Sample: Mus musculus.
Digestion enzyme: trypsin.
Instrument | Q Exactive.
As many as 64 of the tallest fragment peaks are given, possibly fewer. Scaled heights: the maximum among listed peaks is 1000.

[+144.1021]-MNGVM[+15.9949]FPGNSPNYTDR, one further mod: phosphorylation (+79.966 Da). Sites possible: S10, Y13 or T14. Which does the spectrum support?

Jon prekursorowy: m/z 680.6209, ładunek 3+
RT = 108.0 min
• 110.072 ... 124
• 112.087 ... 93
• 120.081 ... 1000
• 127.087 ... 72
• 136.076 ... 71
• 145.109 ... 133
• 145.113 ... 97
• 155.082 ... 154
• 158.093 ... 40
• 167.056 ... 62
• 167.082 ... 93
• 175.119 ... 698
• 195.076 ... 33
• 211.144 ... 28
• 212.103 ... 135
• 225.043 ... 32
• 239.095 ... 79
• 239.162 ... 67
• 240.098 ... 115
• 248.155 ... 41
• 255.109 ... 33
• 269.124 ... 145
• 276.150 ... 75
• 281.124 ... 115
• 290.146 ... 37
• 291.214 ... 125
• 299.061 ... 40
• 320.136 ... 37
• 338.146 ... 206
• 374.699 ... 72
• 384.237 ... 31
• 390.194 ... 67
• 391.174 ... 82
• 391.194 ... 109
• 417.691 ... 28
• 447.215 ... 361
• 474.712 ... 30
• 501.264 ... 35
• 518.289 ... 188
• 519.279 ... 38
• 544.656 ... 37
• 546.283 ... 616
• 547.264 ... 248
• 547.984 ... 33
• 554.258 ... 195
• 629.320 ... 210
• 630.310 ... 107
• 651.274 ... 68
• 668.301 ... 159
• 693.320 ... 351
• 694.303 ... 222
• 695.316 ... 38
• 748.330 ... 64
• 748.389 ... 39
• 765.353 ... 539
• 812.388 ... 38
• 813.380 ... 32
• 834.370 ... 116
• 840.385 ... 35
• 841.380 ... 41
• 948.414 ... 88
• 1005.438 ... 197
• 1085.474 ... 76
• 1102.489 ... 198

It is on S10, making the peptide [+144.1021]-MNGVM[+15.9949]FPGNS[+79.9663]PNYTDR. y4 at 554.258, y5 at 668.301 and y6 at 765.353 can be matched with the modification on S10, but not with it on Y13. Checked against y4 at 554.258, y5 at 668.301 and y6 at 765.353: S10 fits, no fit for T14.

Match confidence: almost certain
Peak annotations:
immonium R-NH3	112.09
immonium F	120.08
int(PG-CO)	127.09
immonium Y	136.08
tag ion	145.11
int(PG)	155.08
y1-NH3	158.09
y1	175.12
int(PN)	212.10
a1	248.16
int(PGN)	269.12
b1	276.15
y2	290.15
b2	390.19
y3	391.19
y7-H3PO4²⁺	417.69
b3	447.22
y8-H3PO4²⁺	474.71
a4	518.29
b4	546.28
y4	554.26
b5-CH4SO	629.32
y5-NH3	651.27
y5	668.30
b5	693.32
y6-NH3	748.33
y6	765.35
a6	812.39
y7-H3PO4	834.37
b6	840.39
y8-H3PO4	948.41
y9-H3PO4	1005.44
y10-H3PO4	1102.49